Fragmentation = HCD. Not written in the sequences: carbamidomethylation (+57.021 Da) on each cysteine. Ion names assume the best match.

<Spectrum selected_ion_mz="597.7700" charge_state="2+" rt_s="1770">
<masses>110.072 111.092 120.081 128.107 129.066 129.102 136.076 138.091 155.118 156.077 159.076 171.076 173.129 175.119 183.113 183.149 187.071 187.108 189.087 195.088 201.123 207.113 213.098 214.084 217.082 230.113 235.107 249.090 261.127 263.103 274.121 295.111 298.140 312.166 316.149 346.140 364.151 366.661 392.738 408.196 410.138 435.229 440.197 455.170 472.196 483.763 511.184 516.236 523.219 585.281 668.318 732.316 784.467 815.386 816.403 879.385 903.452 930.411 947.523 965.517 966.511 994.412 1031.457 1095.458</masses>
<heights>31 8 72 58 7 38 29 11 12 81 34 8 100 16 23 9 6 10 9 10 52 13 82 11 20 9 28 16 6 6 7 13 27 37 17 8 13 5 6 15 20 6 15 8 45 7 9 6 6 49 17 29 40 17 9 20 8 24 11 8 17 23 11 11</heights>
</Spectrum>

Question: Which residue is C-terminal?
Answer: Histidine, H.

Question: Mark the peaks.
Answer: 156.077 is y1 +H, 213.098 is y2 +G, 312.166 is y3 +V, 472.196 is y4 +C, 585.281 is y5 +L, 732.316 is y6 +M(ox), 366.661 is y6 2+, 879.385 is y7 +F, 440.197 is y7 2+, 994.412 is y8 +D, 1095.458 is y9 +T, 201.123 is b2 +VT, 316.149 is b3 +D, 195.088 is y2-H2O, 668.318 is y6-CH4SO, 815.386 is y7-CH4SO, 408.196 is y7-CH4SO 2+, 930.411 is y8-CH4SO, 1031.457 is y9-CH4SO, 183.113 is b2-H2O, 298.140 is b3-H2O, 173.129 is a2, 189.087 is TD-CO internal, 217.082 is TD internal, 235.107 is DF-CO internal, 261.127 is M(ox)L internal, 263.103 is DF internal, 274.121 is LC internal, 295.111 is FM(ox) internal, 346.140 is TDF-H2O internal, 364.151 is TDF internal, 410.138 is DFM(ox) internal, 511.184 is TDFM(ox) internal, 523.219 is DFM(ox)L internal, 110.072 is imm. H, 120.081 is imm. F

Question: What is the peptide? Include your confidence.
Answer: VTDFM(ox)LCVGH, 99%

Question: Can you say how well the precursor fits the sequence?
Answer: Compared with the calculated m/z (597.7677), the error amounts to +3.8 ppm.

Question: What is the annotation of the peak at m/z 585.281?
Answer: m/z 585.281 is identified as y5, representing the last 5 residues (LCVGH), charge 1+.